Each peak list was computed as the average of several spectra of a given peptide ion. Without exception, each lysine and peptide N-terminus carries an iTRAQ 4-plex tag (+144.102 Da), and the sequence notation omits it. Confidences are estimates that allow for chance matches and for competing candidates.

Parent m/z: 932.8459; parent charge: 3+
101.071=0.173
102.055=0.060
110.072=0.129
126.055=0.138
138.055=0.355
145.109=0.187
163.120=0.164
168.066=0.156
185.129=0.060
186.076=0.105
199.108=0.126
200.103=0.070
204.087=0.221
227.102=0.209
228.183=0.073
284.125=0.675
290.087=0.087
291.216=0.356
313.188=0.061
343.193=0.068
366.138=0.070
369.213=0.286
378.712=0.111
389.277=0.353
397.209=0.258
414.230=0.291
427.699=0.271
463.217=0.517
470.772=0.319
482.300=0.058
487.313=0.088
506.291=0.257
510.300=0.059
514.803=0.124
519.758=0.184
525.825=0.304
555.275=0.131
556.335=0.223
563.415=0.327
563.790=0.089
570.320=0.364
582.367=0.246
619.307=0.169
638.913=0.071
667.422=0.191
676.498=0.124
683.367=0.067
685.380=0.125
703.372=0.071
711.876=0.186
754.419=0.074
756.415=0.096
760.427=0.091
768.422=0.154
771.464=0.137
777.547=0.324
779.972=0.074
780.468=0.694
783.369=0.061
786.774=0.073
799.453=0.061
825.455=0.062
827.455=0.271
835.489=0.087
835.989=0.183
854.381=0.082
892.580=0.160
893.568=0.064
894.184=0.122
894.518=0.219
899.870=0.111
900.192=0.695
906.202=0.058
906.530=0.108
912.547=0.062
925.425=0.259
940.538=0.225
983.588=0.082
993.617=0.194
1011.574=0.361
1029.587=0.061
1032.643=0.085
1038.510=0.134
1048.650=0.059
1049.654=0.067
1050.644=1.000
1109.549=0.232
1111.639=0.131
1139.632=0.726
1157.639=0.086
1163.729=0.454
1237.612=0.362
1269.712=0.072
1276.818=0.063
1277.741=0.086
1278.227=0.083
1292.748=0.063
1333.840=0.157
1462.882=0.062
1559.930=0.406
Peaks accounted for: {"y1": 291.216, "y2": 563.415, "y3": 676.498, "y4": 777.547, "y4²⁺": 389.277, "y5": 892.580, "y6": 993.617, "y7": 1050.644, "y7²⁺": 525.825, "y8": 1163.729, "y8²⁺": 582.367, "y9": 1276.818, "y9²⁺": 638.913, "y10": 1333.840, "y10²⁺": 667.422, "y11": 1462.882, "y12": 1559.930, "y12²⁺": 780.468, "b3": 487.313, "b6": 854.381, "b6²⁺": 427.699, "b7": 925.425, "b7²⁺": 463.217, "b8": 1038.510, "b8²⁺": 519.758, "b9": 1109.549, "b9²⁺": 555.275, "b10": 1237.612, "b10²⁺": 619.307, "y7-H2O": 1032.643, "y12-H2O²⁺": 771.464, "y13-H2O²⁺": 835.489, "y13-NH3²⁺": 835.989, "b4-H3PO4": 556.335, "b5-H3PO4": 685.380, "b5-H3PO4²⁺": 343.193, "b6-H3PO4": 756.415, "b6-H3PO4²⁺": 378.712, "b7-H3PO4": 827.455, "b7-H3PO4²⁺": 414.230, "b8-H3PO4": 940.538, "b8-H3PO4²⁺": 470.772, "b9-H3PO4": 1011.574, "b9-H3PO4²⁺": 506.291, "b10-H3PO4": 1139.632, "b10-H3PO4²⁺": 570.320, "b12-H3PO4²⁺": 683.367, "b13-H3PO4²⁺": 711.876, "b14-H3PO4²⁺": 768.422, "precursor-H3PO4³⁺": 900.192, "int(AL)": 185.129, "int(PE-CO)": 199.108, "int(AQ)": 200.103, "int(PE)": 227.102, "int(PEG)": 284.125, "int(LAQ)": 313.188, "int(PEGL)": 397.209, "int(PEGLL)": 510.300, "Q immonium": 101.071, "E immonium": 102.055, "cleaved tag": 145.109}
Proposed sequence: RSVS[+79.9663]EAALAQPEGLLGTDTLKK
Estimated confidence: moderate, 80%
Other possibilities: RS[+79.9663]VSEAALAQPEGLLGTDTLKK (very low, 20%)
The doubt is over which residue is modified.
Source protein: Hormone-sensitive lipase (Lipe, P54310)
Protein positions: 556-577

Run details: The sample was prepared from Mus musculus. Frag. method: HCD.